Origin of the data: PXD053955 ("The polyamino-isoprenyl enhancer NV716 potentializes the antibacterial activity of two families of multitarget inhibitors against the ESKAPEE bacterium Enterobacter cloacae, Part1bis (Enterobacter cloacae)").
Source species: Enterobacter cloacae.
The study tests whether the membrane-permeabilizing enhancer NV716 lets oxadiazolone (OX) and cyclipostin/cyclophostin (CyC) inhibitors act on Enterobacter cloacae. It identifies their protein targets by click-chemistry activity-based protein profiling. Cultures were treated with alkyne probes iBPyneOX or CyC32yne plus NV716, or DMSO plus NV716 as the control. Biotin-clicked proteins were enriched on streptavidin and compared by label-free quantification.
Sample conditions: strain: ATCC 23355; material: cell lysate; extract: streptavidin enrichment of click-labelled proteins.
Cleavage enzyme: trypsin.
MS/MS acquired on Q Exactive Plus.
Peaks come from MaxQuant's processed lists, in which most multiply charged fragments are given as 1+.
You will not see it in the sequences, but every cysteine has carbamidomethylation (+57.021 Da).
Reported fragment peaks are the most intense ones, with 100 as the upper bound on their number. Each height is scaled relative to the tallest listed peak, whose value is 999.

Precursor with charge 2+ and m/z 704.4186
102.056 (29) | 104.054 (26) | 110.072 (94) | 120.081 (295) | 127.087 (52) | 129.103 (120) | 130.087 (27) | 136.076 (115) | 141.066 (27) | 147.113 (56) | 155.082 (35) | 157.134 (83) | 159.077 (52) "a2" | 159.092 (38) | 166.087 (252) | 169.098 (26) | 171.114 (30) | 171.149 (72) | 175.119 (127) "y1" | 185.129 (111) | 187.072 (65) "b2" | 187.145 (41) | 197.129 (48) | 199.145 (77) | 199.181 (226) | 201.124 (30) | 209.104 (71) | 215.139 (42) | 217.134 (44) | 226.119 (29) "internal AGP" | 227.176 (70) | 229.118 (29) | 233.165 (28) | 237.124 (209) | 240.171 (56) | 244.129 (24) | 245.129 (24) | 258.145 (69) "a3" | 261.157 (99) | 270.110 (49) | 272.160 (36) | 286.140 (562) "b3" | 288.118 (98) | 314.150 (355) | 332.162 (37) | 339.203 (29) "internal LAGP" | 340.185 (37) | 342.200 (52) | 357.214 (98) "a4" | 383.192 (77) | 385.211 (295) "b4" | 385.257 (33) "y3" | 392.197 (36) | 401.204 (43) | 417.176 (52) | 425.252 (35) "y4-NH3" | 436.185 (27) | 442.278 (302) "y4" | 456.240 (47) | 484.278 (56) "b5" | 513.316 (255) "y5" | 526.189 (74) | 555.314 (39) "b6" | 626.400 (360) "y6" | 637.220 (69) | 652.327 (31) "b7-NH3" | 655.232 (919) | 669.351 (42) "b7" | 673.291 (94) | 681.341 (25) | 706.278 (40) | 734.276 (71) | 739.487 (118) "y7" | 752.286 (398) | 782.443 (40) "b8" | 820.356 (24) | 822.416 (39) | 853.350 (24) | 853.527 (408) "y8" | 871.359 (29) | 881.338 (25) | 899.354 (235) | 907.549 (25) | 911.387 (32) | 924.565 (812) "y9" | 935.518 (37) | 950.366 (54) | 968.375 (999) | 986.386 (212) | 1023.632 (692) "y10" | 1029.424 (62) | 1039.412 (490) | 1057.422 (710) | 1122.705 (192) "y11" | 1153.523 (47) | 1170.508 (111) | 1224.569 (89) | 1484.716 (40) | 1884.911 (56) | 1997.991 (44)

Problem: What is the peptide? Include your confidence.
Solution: ADVVVANILAGPLR (confidence 99%)

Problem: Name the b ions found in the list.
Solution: b2, b3, b4, b5, b6, b7 and b8.